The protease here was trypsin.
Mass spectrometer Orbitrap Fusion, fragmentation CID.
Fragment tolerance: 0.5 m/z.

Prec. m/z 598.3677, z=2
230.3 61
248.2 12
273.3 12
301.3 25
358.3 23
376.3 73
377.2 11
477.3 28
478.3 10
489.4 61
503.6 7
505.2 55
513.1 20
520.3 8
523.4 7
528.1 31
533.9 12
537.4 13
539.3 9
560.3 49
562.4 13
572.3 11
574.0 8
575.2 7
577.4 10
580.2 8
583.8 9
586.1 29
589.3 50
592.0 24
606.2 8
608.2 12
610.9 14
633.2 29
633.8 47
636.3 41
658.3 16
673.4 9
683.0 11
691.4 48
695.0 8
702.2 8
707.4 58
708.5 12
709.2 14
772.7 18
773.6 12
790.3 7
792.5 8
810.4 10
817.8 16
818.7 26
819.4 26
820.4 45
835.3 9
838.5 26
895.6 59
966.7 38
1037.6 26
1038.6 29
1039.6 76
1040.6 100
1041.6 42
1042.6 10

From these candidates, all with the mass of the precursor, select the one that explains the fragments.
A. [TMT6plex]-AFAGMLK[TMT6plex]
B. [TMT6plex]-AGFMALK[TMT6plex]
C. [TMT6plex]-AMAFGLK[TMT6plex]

The answer is B. Matched b and y ions stand at 6 for A, 12 for B and 7 for C.

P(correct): 0.99
Labelled peaks: a1 = 273.3, b1 = 301.3, b2 or y1-H2O = 358.3, y1 = 376.3, y1 iso1 = 377.2, a3 = 477.3, y2 = 489.4, b3 = 505.2, y3 = 560.3, p-H2O 2+ = 589.3, b4 = 636.3, y4 = 691.4, b5 = 707.4, b5 iso1 = 708.5, a6 = 792.5, b6 = 820.4, y5 = 838.5, y6 = 895.6